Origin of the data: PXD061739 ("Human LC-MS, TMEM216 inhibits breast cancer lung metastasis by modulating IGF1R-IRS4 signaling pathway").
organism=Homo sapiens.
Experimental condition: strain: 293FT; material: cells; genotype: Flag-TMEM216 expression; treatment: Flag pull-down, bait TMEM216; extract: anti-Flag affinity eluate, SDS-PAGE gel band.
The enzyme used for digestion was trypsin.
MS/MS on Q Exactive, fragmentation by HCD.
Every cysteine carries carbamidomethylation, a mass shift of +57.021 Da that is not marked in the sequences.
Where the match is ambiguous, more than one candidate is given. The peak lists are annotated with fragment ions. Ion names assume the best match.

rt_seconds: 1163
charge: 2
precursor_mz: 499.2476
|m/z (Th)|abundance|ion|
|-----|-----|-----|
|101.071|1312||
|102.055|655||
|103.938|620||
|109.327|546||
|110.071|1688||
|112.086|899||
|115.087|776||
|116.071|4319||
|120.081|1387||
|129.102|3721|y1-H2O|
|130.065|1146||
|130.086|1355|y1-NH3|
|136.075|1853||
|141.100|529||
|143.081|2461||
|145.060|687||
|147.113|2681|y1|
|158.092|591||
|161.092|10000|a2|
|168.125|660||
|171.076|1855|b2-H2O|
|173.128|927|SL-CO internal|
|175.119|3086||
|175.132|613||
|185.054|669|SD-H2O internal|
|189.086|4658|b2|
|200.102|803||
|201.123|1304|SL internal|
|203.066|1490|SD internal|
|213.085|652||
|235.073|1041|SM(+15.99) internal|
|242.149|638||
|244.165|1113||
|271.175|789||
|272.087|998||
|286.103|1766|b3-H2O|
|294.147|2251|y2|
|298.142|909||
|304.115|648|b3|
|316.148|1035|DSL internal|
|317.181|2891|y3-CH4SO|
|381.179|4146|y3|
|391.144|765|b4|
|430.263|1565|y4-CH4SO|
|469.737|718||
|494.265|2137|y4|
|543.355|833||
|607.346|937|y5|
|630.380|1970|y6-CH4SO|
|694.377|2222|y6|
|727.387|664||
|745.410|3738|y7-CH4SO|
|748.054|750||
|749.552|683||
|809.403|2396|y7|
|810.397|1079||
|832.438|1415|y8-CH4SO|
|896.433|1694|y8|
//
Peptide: TSDSLLSM(+15.99)K
Est. probability: 99%
Not ruled out: none
Modifications: oxidation on M8 | Error: +0.9 ppm | Matched intensity: 64% | Protein: Fanconi anemia group I protein (FANCI, Q9NVI1) | Location: 800-808 | Measured neutral mass: 996.481 Da | Residues whose order the peaks leave open: none